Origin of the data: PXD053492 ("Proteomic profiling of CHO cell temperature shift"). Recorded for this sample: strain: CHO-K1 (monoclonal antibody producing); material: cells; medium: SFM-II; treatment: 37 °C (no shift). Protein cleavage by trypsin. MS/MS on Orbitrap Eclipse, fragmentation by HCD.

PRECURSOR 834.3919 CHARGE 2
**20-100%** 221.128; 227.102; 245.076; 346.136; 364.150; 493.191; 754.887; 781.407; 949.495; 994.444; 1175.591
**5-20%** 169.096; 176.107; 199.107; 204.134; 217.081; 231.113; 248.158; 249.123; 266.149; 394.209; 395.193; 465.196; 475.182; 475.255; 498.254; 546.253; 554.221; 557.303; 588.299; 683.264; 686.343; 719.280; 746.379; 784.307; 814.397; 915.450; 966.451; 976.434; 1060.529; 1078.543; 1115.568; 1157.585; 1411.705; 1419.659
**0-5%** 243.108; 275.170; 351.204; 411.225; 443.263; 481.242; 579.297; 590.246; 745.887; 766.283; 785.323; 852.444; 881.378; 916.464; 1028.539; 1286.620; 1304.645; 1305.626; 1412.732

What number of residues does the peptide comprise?
Its length is 15 residues.

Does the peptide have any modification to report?
No, nothing to report.

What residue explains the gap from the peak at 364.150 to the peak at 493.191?
Spacing 129.041 -> glutamate (E), residue mass 129.043.

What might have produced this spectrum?
FTDEPEPAPSVSYTK
Est. probability: 99%

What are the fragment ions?
248.158 y2 +TK
411.225 y3 +Y
498.254 y4 +S
781.407 y7 +PSV
852.444 y8 +A
949.495 y9 +P
475.255 y9++
1078.543 y10 +E
1175.591 y11 +P
588.299 y11++
1304.645 y12 +E
1419.659 y13 +D
249.123 b2 +FT
364.150 b3 +D
493.191 b4 +E
590.246 b5 +P
719.280 b6 +E
1060.529 y10-H2O
1157.585 y11-H2O
579.297 y11-H2O++
1286.620 y12-H2O
231.113 b2-H2O
346.136 b3-H2O
475.182 b4-H2O
221.128 a2
465.196 a4
169.096 internal PA
199.107 internal EP-CO
217.081 internal TD
227.102 internal EP
245.076 internal DE
266.149 internal PAP
395.193 internal PEPA
Apparently also in the isolation window: TEGHEETPLPPAQSLTQEGGPAAGK (3+), giving y2 204.134, y3 275.170, y5 443.263, b5 554.221, y7 557.303, b6 683.264, y8 686.343, b7 784.307, y9 814.397, y10 915.450, b9 994.444, y11 1028.539, y12 1115.568, y15 1411.705